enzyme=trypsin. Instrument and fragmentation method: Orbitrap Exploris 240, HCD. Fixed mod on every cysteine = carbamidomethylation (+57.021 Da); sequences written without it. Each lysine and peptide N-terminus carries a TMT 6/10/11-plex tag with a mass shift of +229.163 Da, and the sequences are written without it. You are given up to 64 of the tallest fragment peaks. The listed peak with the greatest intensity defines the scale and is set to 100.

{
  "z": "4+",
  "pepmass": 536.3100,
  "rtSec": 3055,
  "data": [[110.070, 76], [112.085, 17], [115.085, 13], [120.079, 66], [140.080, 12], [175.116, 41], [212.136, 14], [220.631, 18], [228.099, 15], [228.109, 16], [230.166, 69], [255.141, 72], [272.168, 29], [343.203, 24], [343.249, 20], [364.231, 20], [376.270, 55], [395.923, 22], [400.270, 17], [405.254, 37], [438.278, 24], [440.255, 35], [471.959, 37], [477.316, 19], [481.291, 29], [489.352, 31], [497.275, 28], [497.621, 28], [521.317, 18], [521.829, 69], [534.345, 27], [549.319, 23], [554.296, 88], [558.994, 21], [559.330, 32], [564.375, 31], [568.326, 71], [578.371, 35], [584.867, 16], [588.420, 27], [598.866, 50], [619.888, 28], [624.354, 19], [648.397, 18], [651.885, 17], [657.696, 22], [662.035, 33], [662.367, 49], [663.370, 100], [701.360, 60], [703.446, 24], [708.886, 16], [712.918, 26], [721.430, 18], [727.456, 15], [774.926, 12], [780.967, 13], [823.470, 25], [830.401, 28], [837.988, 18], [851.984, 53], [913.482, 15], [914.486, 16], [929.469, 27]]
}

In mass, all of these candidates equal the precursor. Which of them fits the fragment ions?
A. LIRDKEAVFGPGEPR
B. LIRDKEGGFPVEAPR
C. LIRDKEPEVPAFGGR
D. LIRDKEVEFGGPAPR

D, that is, LIRDKEVEFGGPAPR.

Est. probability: 0.99
Peak assignments: 112.085 = imm R-NH3 | 120.079 = imm F | 175.116 = y1 | 220.631 = y4^2 | 230.166 = tag ion | 255.141 = y2-NH3 | 272.168 = y2 | 343.203 = y3 | 343.249 = b1 | 364.231 = b4^2 | 405.254 = b6^3 | 438.278 = b7^3 | 440.255 = y4 | 481.291 = b8^3 | 497.275 = y5 | 534.345 = b5-NH3^2 | 549.319 = b10^3 | 554.296 = y6 | 568.326 = b11^3 | 598.866 = b6-NH3^2 | 624.354 = b13^3 | 648.397 = b7-NH3^2 | 701.360 = y7 | 712.918 = b8-NH3^2 | 721.430 = b8^2 | 727.456 = b4 | 823.470 = b10^2 | 830.401 = y8 | 851.984 = b11^2 | 929.469 = y9